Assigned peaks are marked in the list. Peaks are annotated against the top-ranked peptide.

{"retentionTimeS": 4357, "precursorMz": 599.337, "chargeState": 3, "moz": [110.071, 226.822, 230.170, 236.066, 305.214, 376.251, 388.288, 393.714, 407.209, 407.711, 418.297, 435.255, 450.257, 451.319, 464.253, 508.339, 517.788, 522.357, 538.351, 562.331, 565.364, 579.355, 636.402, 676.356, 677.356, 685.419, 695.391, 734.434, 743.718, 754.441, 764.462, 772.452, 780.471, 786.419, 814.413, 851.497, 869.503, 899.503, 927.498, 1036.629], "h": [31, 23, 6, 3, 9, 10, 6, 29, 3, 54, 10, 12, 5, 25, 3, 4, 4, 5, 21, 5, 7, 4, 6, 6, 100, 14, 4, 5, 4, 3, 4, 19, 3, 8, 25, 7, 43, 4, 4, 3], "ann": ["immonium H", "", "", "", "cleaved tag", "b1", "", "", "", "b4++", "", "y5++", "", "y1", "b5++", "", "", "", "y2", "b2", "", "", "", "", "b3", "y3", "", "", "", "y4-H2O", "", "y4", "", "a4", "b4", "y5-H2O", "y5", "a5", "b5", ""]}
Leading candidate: (+304.21)-AWDHLPSFSK(+304.21) 99%
Theoretical neutral mass: 1794.9914 Da
Matched intensity: 73%
Bonds covered: 9 of 9
From protein: Predicted metal-dependent hydrolase (Bd3303, Q6MI67)
Organism: Bdellovibrio bacteriovorus
Residues the ladder does not order: none

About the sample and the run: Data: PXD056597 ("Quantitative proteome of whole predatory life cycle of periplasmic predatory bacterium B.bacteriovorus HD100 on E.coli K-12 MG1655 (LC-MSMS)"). The sample originates from Bdellovibrio bacteriovorus HD100. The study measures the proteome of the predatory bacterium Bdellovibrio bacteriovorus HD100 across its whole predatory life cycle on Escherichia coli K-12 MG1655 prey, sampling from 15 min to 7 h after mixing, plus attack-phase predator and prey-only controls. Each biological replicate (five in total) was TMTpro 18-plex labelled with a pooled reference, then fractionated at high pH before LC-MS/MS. Sample conditions: strain: HD100 and K-12 MG1655; material: cell pellet; genotype: wild type; medium: Ca/HEPES buffer. Cleaved with trypsin. Mass spectrometer: Orbitrap Fusion Lumos.